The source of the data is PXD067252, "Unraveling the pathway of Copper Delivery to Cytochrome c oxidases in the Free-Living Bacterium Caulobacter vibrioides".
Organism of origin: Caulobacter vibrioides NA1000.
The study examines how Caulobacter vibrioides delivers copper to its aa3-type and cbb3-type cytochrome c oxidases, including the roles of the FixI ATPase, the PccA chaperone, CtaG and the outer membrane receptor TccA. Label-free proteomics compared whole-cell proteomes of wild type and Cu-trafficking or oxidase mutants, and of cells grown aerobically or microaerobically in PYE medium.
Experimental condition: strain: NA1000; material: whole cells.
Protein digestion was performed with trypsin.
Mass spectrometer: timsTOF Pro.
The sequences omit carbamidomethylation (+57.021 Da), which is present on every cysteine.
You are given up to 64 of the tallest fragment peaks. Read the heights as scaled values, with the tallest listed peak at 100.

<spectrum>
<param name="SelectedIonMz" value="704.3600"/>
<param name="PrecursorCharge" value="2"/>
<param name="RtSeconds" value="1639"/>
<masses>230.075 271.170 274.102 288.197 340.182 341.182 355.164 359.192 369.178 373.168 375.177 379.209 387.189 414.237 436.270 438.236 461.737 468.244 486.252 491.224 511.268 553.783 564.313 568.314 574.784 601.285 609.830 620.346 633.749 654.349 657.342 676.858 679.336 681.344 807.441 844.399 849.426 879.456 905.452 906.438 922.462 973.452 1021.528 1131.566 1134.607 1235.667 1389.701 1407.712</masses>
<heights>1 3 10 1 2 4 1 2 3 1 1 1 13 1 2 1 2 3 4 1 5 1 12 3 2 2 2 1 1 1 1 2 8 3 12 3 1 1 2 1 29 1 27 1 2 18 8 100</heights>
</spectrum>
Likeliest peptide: GDTIVDKDEFIR
Probability correct: 0.99
PTMs: none
Formula: C61H98N16O22
Intensity explained: 85%
Bond coverage: 8 of 11
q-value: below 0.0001
From protein: Acetyl-CoA acetyltransferase (CCNA_00544, A0A0H3C5Q0)
Measured neutral mass: 1406.705 Da
Order taken from the database: G1-D2, F10-R12
Assigned peaks: y4 (564.31), y5 (679.34), y6 (807.44), y7 (922.46), y7(2+) (461.74), y8 (1021.53), y8(2+) (511.27), y9 (1134.61), y10 (1235.67), b3 (274.10), b4 (387.19), b5 (486.25), b6 (601.29), b8 (844.40), b9 (973.45), y7-17 (905.45), y10-17(2+) (609.83), b4-18 (369.18), b5-18 (468.24), a4 (359.19), precursor (1407.71)